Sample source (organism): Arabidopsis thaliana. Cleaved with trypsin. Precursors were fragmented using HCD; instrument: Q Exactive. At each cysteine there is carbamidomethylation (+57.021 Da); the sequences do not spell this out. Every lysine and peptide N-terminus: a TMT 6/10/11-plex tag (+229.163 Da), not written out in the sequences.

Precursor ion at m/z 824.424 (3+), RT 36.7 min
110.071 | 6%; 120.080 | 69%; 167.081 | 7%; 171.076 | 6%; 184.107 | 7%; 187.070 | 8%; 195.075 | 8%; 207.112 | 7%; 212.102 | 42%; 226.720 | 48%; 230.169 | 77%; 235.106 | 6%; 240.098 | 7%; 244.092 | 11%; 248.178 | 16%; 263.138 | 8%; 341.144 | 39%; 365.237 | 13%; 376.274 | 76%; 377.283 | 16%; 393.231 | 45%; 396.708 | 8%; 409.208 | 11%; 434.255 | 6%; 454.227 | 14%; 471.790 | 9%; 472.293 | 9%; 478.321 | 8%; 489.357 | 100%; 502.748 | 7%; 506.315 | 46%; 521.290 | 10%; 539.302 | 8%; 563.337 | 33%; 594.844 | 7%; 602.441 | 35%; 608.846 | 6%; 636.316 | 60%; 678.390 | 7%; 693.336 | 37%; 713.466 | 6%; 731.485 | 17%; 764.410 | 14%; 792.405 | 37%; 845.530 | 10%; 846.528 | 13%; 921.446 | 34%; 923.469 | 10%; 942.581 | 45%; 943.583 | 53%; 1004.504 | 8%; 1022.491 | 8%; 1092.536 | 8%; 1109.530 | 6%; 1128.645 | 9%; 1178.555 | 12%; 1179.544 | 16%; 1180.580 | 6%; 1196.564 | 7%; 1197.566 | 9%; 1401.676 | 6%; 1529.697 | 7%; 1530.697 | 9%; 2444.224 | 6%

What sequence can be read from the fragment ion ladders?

Given a precursor m/z of 824.424 and a charge of 3+, the neutral mass equals 2470.250 Da.

y ladder (C-terminus first), start = water + proton (19.018):
y1 376.274: +357.256 = K(+229.16)
y2 489.357: +113.083 = L/I
y3 602.441: +113.084 = L/I
y4 731.485: +129.044 = E
y5 845.530: +114.045 = N
y6 942.581: +97.051 = P
y ion 1128.645: +186.064 = a gap consistent with W, or A + D, or E + G
Taking the last y ion from MH+ leaves 1342.61 = unidentified residues

b ions: N-terminus first, starting mass one proton (1.007):
b2 434.255: +433.248 = a gap consistent with F + G, after taking off the terminal +229.16
b3 521.290: +87.035 = S
b4 636.316: +115.026 = a mass that would fit D
b5 693.336: +57.020 = G
b6 792.405: +99.069 = V
b7 921.446: +129.041 = E
b8 1022.491: +101.045 = T
b9 1109.530: +87.039 = S
b10 1196.564: +87.034 = S
b ion 1529.697: +333.133 = a gap consistent with F + W, or M(+15.99) + W

Joining the ladders at b 1196.564 and y 1128.645: 147.06 = F

So far the sequence reads [gap 433.248]S[gap 115.026]GVETSSF[gap 186.064]PNELLK, with masses in place of the unread parts. L is written for L/I.

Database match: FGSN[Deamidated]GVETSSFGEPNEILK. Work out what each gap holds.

433.248: [TMT6plex]-FG, 433.253 by calculation
115.026: N[Deamidated], 115.027 by calculation
186.064: GE, 186.064 by calculation
Calculated mass 2470.263 Da; observed 2470.250 Da.

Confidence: 99%
Peaks accounted for: y(2) = 489.36; whole tag = 230.17; y(1) = 376.27; F immonium = 120.08; b(4) = 636.32; y(6) isotope = 943.58; y(6) = 942.58; internal-PN = 212.10; internal-EPN = 341.14; b(6) = 792.41; b(5) = 693.34; y(3) = 602.44; b(7) = 921.45; y(4) = 731.49; b(10)-NH3 = 1179.54; y(1) isotope = 377.28; a(6) = 764.41; internal-PNEI = 454.23; b(10)-H2O = 1178.56; internal-NE = 244.09; b(3) = 521.29; y(5) = 845.53; y(8) = 1128.65; b(13) isotope = 1530.70; y(6)^2 isotope = 472.29; y(6)^2 = 471.79; b(10) isotope = 1197.57; internal-GE = 187.07; b(8) = 1022.49; b(10) = 1196.56; b(13) = 1529.70; internal-PN-CO = 184.11; internal-SF-CO = 207.11; internal-SF = 235.11; b(2) = 434.26; b(9) = 1109.53; y(4)-H2O = 713.47